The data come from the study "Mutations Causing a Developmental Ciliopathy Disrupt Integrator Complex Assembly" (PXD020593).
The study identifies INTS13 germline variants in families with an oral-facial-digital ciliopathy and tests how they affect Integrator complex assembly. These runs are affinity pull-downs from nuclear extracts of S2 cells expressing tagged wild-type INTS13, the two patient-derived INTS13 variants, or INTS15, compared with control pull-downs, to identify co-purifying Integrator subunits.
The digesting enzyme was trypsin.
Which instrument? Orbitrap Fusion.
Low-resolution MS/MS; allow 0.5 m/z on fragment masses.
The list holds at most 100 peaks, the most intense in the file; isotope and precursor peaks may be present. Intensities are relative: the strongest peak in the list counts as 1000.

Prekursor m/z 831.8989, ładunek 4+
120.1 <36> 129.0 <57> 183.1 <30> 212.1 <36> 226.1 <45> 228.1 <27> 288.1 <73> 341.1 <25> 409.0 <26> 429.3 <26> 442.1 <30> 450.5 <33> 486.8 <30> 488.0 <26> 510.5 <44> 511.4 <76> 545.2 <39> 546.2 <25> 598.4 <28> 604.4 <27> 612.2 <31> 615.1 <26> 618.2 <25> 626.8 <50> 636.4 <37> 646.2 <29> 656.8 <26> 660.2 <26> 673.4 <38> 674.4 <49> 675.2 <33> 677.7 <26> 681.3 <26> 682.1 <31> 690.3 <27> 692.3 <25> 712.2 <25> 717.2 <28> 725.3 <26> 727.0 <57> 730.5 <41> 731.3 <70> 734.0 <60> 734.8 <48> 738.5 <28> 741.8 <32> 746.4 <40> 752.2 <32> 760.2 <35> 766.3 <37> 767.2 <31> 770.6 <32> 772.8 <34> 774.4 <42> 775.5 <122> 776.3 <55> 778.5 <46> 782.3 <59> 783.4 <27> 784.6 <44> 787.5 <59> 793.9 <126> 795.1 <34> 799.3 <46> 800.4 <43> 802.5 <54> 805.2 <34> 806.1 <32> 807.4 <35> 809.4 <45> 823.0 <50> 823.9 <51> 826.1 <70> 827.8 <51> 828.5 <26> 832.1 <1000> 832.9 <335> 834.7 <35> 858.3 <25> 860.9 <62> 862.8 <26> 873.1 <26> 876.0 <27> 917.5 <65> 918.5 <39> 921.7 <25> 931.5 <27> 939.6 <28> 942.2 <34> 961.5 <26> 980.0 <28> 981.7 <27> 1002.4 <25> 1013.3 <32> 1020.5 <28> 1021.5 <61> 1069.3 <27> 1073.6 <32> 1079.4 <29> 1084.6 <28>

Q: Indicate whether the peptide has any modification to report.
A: The answer is no.

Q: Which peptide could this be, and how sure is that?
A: RSSNTQQFGDNQQLFLGNIPHHASEDDLR
Confidence: very strong, 99%

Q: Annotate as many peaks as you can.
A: y2 at 288.1, y9 at 1079.4, y14++ at 787.5, y15++ at 860.9, y16++ at 917.5, y17++ at 981.7, b6 at 674.4, b7 at 802.5, b13++ at 746.4, b17++ at 961.5, b8-H2O at 931.5, a1 at 129.0, imm F at 120.1